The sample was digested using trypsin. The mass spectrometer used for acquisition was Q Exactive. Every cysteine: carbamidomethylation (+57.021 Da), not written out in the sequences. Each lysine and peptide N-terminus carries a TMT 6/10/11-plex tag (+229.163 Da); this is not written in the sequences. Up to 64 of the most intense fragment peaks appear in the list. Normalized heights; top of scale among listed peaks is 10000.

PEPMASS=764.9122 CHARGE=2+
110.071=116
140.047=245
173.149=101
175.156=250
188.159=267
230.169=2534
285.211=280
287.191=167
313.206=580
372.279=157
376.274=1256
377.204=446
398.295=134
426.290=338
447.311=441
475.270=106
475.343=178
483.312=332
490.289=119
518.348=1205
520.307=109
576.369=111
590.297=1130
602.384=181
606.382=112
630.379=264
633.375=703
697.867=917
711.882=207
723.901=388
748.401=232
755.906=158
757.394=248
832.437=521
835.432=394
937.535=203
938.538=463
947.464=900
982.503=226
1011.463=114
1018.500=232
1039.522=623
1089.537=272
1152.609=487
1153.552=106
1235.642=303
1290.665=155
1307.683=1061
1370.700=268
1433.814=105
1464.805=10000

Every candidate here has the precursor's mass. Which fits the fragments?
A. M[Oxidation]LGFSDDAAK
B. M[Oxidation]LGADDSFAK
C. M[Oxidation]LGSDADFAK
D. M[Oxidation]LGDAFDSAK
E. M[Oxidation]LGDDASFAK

Answer A: M[Oxidation]LGFSDDAAK.

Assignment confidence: 0.90
Marked peaks: 230.169 [tag ion], 376.274 [y1], 377.204 [b1], 426.290 [b2-CH4SO], 447.311 [y2], 483.312 [b3-CH4SO], 490.289 [b2], 518.348 [y3], 630.379 [b4-CH4SO], 633.375 [y4], 748.401 [y5], 755.906 [precursor-H2O++], 832.437 [b6-CH4SO], 835.432 [y6], 947.464 [b7-CH4SO], 982.503 [y7], 1011.463 [b7], 1018.500 [b8-CH4SO], 1039.522 [y8], 1089.537 [b9-CH4SO], 1152.609 [y9]